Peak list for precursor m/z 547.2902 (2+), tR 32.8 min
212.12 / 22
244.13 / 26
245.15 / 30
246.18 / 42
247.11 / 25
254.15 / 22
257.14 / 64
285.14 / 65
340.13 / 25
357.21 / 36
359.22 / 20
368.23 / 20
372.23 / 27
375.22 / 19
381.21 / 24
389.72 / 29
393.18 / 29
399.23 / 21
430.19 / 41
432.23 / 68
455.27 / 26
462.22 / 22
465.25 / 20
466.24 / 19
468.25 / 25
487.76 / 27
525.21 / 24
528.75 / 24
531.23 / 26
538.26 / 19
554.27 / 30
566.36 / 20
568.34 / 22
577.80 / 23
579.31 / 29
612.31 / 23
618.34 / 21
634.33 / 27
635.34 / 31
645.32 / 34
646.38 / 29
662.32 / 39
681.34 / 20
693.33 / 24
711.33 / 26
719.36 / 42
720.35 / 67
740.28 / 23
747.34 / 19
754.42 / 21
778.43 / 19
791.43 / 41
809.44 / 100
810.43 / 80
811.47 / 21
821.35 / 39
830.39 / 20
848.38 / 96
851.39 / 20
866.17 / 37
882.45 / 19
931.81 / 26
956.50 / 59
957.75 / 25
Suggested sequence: HFYTIGEVK
P(correct): 99%
Chemical formula: C52H76N12O14; Calculated monoisotopic mass: 1092.5604 Da; Mass error: +5.0 ppm; Share of listed intensity explained: 36%; Bonds covered: 6 of 8; Observed mass: 1092.566 Da
Fragment ions:
* 246.18 = y2
* 257.14 = a2
* 285.14 = b2
* 357.21 = y3-H2O
* 375.22 = y3
* 430.19 = b3-H2O
* 531.23 = b4-H2O
* 634.33 = a5
* 646.38 = y6
* 662.32 = b5
* 719.36 = b6
* 791.43 = y7-H2O
* 809.44 = y7
* 830.39 = b7-H2O
* 848.38 = b7
* 956.50 = y8

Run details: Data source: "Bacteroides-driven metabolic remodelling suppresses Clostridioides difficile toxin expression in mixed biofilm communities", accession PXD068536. Sample: Phocaeicola dorei CL02T00C15. Experimental condition: strain: CL02T00C15; medium: SAB+ broth. Digestion: trypsin. Note that the instrument was timsTOF Pro.